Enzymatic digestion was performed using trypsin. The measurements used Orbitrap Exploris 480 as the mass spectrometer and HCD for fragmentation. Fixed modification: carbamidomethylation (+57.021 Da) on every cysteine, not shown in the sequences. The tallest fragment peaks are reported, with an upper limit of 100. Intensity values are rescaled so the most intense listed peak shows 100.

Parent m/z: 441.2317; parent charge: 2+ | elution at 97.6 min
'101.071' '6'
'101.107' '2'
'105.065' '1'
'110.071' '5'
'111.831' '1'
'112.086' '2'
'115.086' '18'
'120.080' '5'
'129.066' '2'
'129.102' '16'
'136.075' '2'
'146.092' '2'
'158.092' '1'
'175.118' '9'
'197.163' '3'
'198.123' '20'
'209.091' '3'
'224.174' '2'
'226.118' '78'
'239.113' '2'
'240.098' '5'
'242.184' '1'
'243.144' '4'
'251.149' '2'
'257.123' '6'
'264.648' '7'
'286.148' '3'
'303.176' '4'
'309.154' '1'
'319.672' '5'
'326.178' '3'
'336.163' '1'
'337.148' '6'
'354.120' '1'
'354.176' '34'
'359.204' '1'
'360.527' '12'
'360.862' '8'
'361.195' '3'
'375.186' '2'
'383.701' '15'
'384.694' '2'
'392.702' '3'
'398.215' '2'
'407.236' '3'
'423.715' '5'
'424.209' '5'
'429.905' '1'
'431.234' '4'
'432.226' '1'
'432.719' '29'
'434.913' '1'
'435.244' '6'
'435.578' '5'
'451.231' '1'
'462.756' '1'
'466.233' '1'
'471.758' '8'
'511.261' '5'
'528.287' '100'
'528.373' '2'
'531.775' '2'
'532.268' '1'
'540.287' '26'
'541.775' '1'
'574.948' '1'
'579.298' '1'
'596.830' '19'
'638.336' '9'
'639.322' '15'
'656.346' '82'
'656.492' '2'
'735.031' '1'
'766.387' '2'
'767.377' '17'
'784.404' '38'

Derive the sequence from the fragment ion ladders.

From precursor m/z 441.2317 and charge 2+, the neutral mass comes to 880.449 Da.

Reading from the C-terminal end, the y series starts at water plus a proton (19.018):
y1 175.118: +156.100 = R
y2 303.176: +128.058 = Q
y3 431.234: +128.058 = Q
y4 528.287: +97.053 = P
y5 656.346: +128.059 = Q
y6 784.404: +128.058 = Q
Mass difference, last y ion to MH+: 97.05 = P

b ladder (N-terminus first), start = proton (1.007):
b2 226.118: +225.111 = perhaps P + Q (order unknown)
b3 354.176: +128.058 = Q
b4 451.231: +97.055 = P
From: last b ion; to: whole peptide (MH+ - H2O); difference: 412.21 = an unresolved gap

The matched sequence, PQQPQQR, has a theoretical mass of 880.452 Da.

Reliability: 99%
Interpreted peaks: 528.287 (y(4)), 656.346 (y(5)), 226.118 (b(2)), 784.404 (y(6)), 354.176 (b(3)), 432.719 (precursor-NH3++), 198.123 (a(2)), 767.377 (y(6)-NH3), 639.322 (y(5)-NH3), 175.118 (y(1)), 264.648 (y(4)++), 257.123 (internal QQ), 101.071 (Imm-Q), 337.148 (b(3)-NH3), 511.261 (y(4)-NH3), 303.176 (y(2)), 431.234 (y(3)), 286.148 (y(2)-NH3), 326.178 (a(3)), 392.702 (y(6)++), 209.091 (b(2)-NH3), 112.086 (Imm-R-NH3), 158.092 (y(1)-NH3), 432.226 (precursor-H2O++), 336.163 (b(3)-H2O), 451.231 (b(4))